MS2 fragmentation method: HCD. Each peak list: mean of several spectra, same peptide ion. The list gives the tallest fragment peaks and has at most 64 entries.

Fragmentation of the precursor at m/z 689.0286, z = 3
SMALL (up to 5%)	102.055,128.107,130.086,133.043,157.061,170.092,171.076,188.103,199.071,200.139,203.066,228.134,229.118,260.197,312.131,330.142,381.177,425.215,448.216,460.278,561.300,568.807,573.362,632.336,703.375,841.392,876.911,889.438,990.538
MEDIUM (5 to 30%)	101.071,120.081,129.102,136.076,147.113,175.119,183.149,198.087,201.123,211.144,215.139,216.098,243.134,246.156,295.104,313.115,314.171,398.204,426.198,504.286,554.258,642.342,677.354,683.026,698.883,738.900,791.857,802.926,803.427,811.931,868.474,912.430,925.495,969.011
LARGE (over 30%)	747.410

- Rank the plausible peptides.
  QSNLEPLFEGYIETLRR (confident)

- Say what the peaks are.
  175.12  y1+
504.29  y8++
568.81  y9++
642.34  y10++
698.88  y11++
747.41  y12++
811.93  y13++
868.47  y14++
925.50  y15++
969.01  y16++
216.10  b2+
330.14  b3+
990.54  y8-NH3+
738.90  y12-NH3++
802.93  y13-H2O++
198.09  b2-H2O+
199.07  b2-NH3+
312.13  b3-H2O+
313.12  b3-NH3+
425.22  b4-H2O+
426.20  b4-NH3+
554.26  b5-H2O+
101.07  a1+
188.10  a2+
683.03  prec-H2O+++
183.15  internal-PL-CO
200.14  internal-NL-CO
211.14  internal-PL
215.14  internal-TL
228.13  internal-NL
243.13  internal-LE
102.06  immonium E
120.08  immonium F
136.08  immonium Y
803.43  y13-H2O++ M+1

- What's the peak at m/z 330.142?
  m/z 330.142 = b3+; the first 3 residues (QSN), charge 1+.

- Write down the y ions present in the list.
  y1, y8, y9, y10, y11, y12, y13, y14, y15 and y16.

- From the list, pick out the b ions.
  b2 and b3.